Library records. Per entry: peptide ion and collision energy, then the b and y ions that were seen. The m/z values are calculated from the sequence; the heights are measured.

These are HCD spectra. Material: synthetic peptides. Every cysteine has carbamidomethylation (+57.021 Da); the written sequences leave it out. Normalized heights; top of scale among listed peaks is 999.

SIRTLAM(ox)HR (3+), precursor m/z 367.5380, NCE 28
(175.119 763) [y1+]
(312.178 693) [y2+]
(357.224 412) [b3+]
(395.218 790) [b7++]
(450.745 999) [y7++]
(458.272 481) [b4+]
(530.250 419) [y4+]
(571.356 734) [b5+]

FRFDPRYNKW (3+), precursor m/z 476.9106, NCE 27
(205.097 88) [y1+]
(304.177 12) [b2+]
(333.192 10) [y2+]
(410.217 5) [b6++]
(432.230 999) [y6++]
(451.245 3) [b3+]
(548.770 4) [b8++]
(566.272 907) [b4+]
(610.298 4) [y4+]
(612.817 49) [b9++]
(766.399 3) [y5+]

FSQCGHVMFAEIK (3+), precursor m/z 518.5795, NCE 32
(147.113 799) [y1+]
(235.108 345) [b2+]
(260.197 959) [y2+]
(359.142 64) [b6++]
(363.166 16) [b3+]
(389.239 95) [y3+]
(408.677 21) [b7++]
(460.277 196) [y4+]
(474.197 38) [b8++]
(487.760 151) [y8++]
(516.271 95) [y9++]
(547.731 14) [b9++]
(583.250 27) [b10++]
(596.286 457) [y10++]
(607.345 296) [y5+]
(660.315 92) [y11++]
(703.831 999) [y12++]
(717.277 87) [b6+]
(738.385 453) [y6+]
(816.346 39) [b7+]
(837.454 250) [y7+]
(947.386 91) [b8+]
(974.513 77) [y8+]
(1031.534 145) [y9+]
(1094.455 25) [b9+]
(1165.492 21) [b10+]
(1191.565 139) [y10+]

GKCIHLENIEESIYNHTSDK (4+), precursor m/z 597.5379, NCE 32
(147.113 168) [y1+]
(186.124 116) [b2+]
(237.132 27) [b6+++]
(262.140 45) [y2+]
(294.143 55) [y5++]
(298.652 99) [b5++]
(346.154 23) [b3+]
(349.172 59) [y3+]
(351.164 33) [y6++]
(355.194 53) [b6++]
(419.716 115) [b7++]
(432.696 135) [y7++]
(450.219 117) [y4+]
(459.238 19) [b4+]
(470.894 23) [b12+++]
(476.737 187) [b8++]
(489.238 55) [y8++]
(532.754 108) [y9++]
(533.279 157) [b9++]
(560.257 26) [y14+++]
(587.278 140) [y5+]
(596.297 160) [b5+]
(597.275 396) [y10++]
(597.800 999) [b10++]
(643.638 58) [y16+++]
(661.797 114) [y11++]
(662.322 154) [b11++]
(701.321 191) [y6+]
(705.838 144) [b12++]
(709.381 45) [b6+]
(734.676 83) [y18+++]
(775.360 52) [y13++]
(838.424 58) [b7+]
(839.881 42) [y14++]
(864.385 254) [y7+]
(952.467 57) [b8+]
(977.469 48) [y8+]
(1064.501 49) [y9+]
(1193.543 35) [y10+]
(1322.586 30) [y11+]

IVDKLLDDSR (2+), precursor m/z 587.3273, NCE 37
(175.119 229) [y1+]
(213.160 147) [b2+]
(262.151 999) [y2+]
(328.187 51) [b3+]
(377.178 307) [y3+]
(423.738 105) [y7++]
(456.282 99) [b4+]
(481.251 97) [y8++]
(492.205 197) [y4+]
(530.785 67) [y9++]
(569.366 128) [b5+]
(605.289 730) [y5+]
(682.450 15) [b6+]
(718.373 808) [y6+]
(846.468 345) [y7+]
(961.495 642) [y8+]
(1060.563 85) [y9+]

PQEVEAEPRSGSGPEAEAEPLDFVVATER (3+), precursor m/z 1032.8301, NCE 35
(175.119 422) [y1+]
(226.119 999) [b2+]
(304.162 63) [y2+]
(355.161 719) [b3+]
(405.209 59) [y3+]
(454.230 136) [b4+]
(476.246 207) [y4+]
(573.811 46) [y10++]
(575.315 250) [y5+]
(583.272 59) [b5+]
(654.309 55) [b6+]
(674.383 164) [y6+]
(821.452 739) [y7+]
(875.898 37) [b17++]
(936.479 289) [y8+]
(1049.563 168) [y9+]
(1146.615 827) [y10+]
(1157.569 307) [y22++]
(1257.609 119) [y24++]
(1275.658 100) [y11+]
(1322.130 73) [y25++]
(1324.613 56) [b13+]
(1346.695 166) [y12+]
(1371.664 77) [y26++]
(1436.186 77) [y27++]
(1475.738 81) [y13+]
(1546.775 64) [y14+]
(1550.708 51) [b15+]

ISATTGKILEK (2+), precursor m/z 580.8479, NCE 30
(147.113 229) [y1+]
(201.123 330) [b2+]
(276.155 150) [y2+]
(373.208 27) [b4+]
(389.239 49) [y3+]
(394.747 36) [y7++]
(480.790 426) [y9++]
(502.324 37) [y4+]
(524.306 999) [y10++]
(531.277 119) [b6+]
(659.372 86) [b7+]
(687.440 271) [y6+]
(772.456 44) [b8+]
(788.488 378) [y7+]
(889.535 391) [y8+]
(960.572 460) [y9+]
(1047.604 399) [y10+]

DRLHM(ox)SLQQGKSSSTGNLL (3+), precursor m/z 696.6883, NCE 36
(132.102 495) [y1+]
(245.186 400) [y2+]
(261.643 159) [b4++]
(272.135 121) [b2+]
(335.160 500) [b5++]
(378.677 999) [b6++]
(385.219 181) [b3+]
(499.248 290) [b8++]
(522.278 758) [b4+]
(563.277 205) [b9++]
(591.788 154) [b10++]
(655.835 154) [b11++]
(669.314 211) [b5+]
(699.351 199) [b12++]
(756.346 179) [b6+]
(865.418 332) [b16++]
(869.430 409) [b7+]
(922.439 690) [b17++]
(997.488 369) [b8+]
(1182.568 156) [b10+]